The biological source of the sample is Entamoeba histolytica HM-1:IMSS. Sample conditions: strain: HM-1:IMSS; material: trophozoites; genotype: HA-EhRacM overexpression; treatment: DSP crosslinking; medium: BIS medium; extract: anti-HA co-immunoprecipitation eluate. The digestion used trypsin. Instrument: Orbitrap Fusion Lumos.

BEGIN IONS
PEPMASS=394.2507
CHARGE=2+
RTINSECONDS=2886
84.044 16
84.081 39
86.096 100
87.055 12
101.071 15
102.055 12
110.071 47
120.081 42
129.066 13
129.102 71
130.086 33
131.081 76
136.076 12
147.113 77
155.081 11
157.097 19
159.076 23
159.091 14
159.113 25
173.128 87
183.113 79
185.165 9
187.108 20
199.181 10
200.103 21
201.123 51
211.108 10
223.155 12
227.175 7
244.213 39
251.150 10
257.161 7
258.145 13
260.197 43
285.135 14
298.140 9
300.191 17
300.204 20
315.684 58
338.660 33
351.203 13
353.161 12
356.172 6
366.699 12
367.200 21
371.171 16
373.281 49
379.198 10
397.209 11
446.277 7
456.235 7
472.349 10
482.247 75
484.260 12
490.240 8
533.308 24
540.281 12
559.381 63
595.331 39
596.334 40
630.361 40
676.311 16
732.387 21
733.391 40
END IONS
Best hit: EVSVLLK (prob. 0.99)
Elemental formula: C36H66N8O11
Monoisotopic mass: 786.4851 Da
Error: +2.2 ppm
Bonds covered: 5 of 6
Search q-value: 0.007
Neutral mass: 786.487 Da
Order not fixed by the main ion series: E1-V2
Assignments: 84.044 = Imm-E-H2O; 84.081 = Imm-K-NH3; 86.096 = Imm-L/I; 102.055 = a_1; 129.102 = y_1-H2O; 130.086 = y_1-NH3; 147.113 = y_1; 201.123 = a_2; 211.108 = b_2-H2O; 260.197 = y_2; 298.140 = b_3-H2O; 300.191 = internal SVL; 373.281 = y_3; 397.209 = b_4-H2O; 472.349 = y_4; 559.381 = y_5